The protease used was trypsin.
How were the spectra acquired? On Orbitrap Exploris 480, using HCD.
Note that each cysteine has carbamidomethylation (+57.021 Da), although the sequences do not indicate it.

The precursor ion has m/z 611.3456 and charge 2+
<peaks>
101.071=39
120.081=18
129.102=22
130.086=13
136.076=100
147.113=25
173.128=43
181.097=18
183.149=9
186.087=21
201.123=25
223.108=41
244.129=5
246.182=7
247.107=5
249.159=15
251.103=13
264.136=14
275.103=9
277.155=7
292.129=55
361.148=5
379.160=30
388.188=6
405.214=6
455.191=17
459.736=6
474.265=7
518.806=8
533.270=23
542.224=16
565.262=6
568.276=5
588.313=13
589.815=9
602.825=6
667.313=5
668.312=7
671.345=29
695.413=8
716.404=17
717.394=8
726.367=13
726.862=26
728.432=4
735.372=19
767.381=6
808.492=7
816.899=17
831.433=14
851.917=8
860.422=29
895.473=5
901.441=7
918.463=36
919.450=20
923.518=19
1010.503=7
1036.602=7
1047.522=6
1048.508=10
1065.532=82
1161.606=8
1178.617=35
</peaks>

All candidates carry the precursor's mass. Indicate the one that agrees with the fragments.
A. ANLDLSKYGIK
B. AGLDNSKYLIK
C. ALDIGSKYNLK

Best fit: A

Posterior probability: 0.99
Peak annotations:
* 147.113 = y1+
* 695.413 = y6+
* 808.492 = y7+
* 923.518 = y8+
* 1036.602 = y9+
* 518.806 = y9++
* 186.087 = b2+
* 129.102 = y1-H2O+
* 130.086 = y1-NH3+
* 136.076 = imm(Y)
Further peaks fit a co-eluting peptide: ISYQYIFSDKNNNVK, charge 3, m/z 611.64; its peaks: b2+ 201.123, y2+ 246.182, y4+ 474.265, y5+ 588.313, y6+ 716.404, y7+ 831.433, y8+ 918.463, y9+ 1065.532, y10+ 1178.617